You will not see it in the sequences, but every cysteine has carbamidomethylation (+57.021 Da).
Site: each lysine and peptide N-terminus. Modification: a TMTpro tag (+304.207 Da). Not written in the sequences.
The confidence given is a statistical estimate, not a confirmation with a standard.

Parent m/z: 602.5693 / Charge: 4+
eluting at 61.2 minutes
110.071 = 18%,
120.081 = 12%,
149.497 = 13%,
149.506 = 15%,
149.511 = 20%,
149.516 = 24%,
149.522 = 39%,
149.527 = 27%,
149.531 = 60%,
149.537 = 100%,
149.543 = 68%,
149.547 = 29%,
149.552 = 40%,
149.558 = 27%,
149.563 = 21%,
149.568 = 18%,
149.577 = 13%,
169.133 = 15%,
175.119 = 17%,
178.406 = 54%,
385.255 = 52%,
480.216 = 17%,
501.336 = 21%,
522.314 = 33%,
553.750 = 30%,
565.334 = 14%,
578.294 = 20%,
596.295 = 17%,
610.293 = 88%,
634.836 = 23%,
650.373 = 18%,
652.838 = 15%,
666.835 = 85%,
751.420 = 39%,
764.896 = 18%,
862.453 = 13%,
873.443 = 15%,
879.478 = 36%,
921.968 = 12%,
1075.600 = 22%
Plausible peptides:
  M[+15.9949]IPCDFLIPVQTQHPIR with a sodium ion in place of a proton (+21.982 Da); the site is not settled | probable
Organism: Homo sapiens
Matched peaks:
m/z 110.07: immonium H
m/z 120.08: immonium F
m/z 175.12: y1
m/z 385.26: y3
m/z 501.34: b2-64
m/z 522.31: y4
m/z 565.33: b2
m/z 650.37: y5
m/z 751.42: y6
m/z 862.45: y7-17
m/z 873.44: y14^2+
m/z 879.48: y7
m/z 921.97: y15^2+
m/z 1075.60: y9

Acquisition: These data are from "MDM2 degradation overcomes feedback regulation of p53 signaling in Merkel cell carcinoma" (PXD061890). This sample is of Homo sapiens origin. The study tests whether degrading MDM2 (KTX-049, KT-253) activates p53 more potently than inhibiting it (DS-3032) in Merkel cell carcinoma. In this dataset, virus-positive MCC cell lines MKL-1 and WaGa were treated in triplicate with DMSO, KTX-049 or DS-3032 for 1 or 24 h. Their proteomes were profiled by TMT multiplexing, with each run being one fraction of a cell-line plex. Enzymatic digestion was performed using trypsin. Peptides were fragmented with HCD and the spectra were recorded on Orbitrap Fusion Lumos.